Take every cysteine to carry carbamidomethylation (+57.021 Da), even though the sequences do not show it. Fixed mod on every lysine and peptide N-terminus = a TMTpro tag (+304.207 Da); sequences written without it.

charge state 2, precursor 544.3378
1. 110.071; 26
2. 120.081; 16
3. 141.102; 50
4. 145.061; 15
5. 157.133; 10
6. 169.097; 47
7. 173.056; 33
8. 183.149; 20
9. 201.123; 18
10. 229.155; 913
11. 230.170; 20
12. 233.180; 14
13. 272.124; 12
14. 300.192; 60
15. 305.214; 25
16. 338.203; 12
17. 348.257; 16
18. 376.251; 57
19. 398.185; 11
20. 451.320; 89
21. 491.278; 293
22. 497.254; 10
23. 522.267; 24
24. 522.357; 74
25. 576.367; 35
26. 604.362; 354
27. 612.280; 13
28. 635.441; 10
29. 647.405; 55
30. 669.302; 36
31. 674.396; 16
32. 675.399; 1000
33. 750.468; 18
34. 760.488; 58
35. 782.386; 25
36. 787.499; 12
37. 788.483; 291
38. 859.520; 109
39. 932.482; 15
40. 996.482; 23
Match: ADIAIAPL, very strong
PTMs: only the fixed ones | Monoisotopic mass: 1086.6610 Da | Matched intensity: 86% | Bond coverage: 6 of 7 | Organism: Rattus norvegicus | Neutral mass: 1086.661 Da | Specificity: one end was not made by the enzyme | Stretches of unproven order: P7-L8
Annotation: 141.102 is AP-28 internal, 169.097 is AP internal, 229.155 is y2, 300.192 is y3, 305.214 is whole tag, 348.257 is a1, 376.251 is b1, 491.278 is b2, 576.367 is a3, 604.362 is b3, 647.405 is a4, 675.399 is b4, 760.488 is a5, 788.483 is b5, 859.520 is b6

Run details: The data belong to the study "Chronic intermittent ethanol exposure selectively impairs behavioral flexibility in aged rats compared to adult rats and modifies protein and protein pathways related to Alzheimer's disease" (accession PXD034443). The sample is from Rattus norvegicus. The sample: material: hippocampus; time: aged (70 weeks old at start); tmt mix: ethanol gavage and water gavage rats; fraction: 23. The proteins underwent trypsin digestion. The instrument in this experiment was Q Exactive HF.